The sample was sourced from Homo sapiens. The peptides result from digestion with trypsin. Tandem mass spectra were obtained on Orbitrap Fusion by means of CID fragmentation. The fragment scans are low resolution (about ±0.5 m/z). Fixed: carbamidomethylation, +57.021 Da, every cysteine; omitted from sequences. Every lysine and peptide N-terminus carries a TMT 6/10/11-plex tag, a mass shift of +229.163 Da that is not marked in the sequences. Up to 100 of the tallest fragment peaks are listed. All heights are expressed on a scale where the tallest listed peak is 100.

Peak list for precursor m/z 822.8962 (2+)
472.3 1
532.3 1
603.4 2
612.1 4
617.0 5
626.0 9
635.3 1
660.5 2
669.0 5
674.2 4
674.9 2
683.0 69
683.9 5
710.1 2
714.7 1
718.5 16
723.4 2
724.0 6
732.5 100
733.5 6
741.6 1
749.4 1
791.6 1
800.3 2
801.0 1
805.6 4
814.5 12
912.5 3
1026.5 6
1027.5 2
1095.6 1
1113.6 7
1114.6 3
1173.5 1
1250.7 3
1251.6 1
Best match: LEYNYNSHNVY (confidence 99%)
Theoretical neutral mass: 1643.7783 Da
Precursor mass error: -0.3 ppm
Explained intensity: 70%
Bond coverage: 8 of 10
Taxon: Aequorea victoria
Neutral mass: 1643.778 Da
Residues the ladder does not order: L1-E2, Y3-N4
Fragment assignments: 472.3 [b2] | 532.3 [y4] | 626.0 [b8(2+)] | 683.0 [b9(2+)] | 732.5 [b10(2+)] | 749.4 [b4] | 912.5 [b5] | 1026.5 [b6] | 1027.5 [b6 isotope] | 1095.6 [b7-18] | 1113.6 [b7] | 1114.6 [b7 isotope] | 1250.7 [b8] | 1251.6 [b8 isotope]